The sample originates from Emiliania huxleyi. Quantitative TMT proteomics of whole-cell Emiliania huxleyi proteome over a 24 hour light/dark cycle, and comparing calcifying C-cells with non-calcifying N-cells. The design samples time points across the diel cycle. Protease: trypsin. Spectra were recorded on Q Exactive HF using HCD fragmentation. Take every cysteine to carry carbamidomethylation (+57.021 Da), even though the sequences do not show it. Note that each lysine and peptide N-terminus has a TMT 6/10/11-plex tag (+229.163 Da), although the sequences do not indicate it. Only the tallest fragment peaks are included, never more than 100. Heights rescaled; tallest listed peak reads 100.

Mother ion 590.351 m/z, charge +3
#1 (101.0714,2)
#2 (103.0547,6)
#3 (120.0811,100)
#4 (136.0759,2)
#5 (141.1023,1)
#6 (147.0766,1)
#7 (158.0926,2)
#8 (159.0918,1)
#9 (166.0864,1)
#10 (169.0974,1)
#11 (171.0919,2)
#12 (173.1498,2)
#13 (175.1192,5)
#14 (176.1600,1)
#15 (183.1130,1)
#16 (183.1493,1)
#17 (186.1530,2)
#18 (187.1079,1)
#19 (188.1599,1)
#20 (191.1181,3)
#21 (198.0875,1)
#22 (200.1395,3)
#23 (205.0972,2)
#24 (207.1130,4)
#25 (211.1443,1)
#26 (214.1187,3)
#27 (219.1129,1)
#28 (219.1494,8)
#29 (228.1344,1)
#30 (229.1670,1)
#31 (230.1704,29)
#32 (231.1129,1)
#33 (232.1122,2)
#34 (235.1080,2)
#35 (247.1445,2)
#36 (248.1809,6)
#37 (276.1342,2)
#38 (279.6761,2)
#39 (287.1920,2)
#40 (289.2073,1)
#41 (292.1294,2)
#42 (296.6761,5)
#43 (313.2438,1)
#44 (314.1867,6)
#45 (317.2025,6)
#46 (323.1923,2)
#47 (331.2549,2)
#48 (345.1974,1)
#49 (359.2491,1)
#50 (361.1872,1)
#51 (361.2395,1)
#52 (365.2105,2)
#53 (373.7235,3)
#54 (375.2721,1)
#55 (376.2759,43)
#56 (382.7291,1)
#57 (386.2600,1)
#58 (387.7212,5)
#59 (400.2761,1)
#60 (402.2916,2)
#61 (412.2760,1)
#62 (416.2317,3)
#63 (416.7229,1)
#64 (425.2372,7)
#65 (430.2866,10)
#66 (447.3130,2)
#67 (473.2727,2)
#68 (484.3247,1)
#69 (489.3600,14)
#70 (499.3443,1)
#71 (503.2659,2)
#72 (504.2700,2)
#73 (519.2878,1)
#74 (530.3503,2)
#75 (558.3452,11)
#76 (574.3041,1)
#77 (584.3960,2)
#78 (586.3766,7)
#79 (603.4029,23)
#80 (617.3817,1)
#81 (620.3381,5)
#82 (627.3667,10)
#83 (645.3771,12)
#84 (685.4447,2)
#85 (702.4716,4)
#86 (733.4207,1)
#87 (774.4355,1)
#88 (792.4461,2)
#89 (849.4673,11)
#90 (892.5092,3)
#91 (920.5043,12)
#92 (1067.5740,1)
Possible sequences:
1. SIQSFGAFVNLK 0.99
Modifications: only the fixed ones
Formula: C77[13C]8H135N17[15N]2O21
Intensity explained: 75%
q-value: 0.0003
Protein: S1 motif domain-containing protein (EMIHUDRAFT_436544, R1C2D2)
Observed mass: 1768.031 Da
Order taken from the database: none
Peaks accounted for: 101.0714 immonium Q, 120.0811 immonium F, 191.1181 int(AF-CO), 200.1395 int(NL-CO), 205.0972 int(FG), 207.1130 int(SF-CO), 214.1187 int(VN), 219.1129 int(AF), 219.1494 int(FV-CO), 228.1344 int(NL), 230.1704 whole tag, 235.1080 int(SF), 247.1445 int(FV), 276.1342 int(FGA), 289.2073 a1, 292.1294 int(SFG), 317.2025 b1, 359.2491 y1-NH3, 361.1872 int(FVN), 376.2759 y1, 402.2916 a2, 412.2760 b2-H2O, 430.2866 b2, 489.3600 y2, 530.3503 a3, 558.3452 b3, 586.3766 y3-NH3, 603.4029 y3, 617.3817 a4, 627.3667 b4-H2O, 645.3771 b4, 685.4447 y4-NH3, 702.4716 y4, 774.4355 b5-H2O, 792.4461 b5, 849.4673 b6, 892.5092 a7, 920.5043 b7, 1067.5740 b8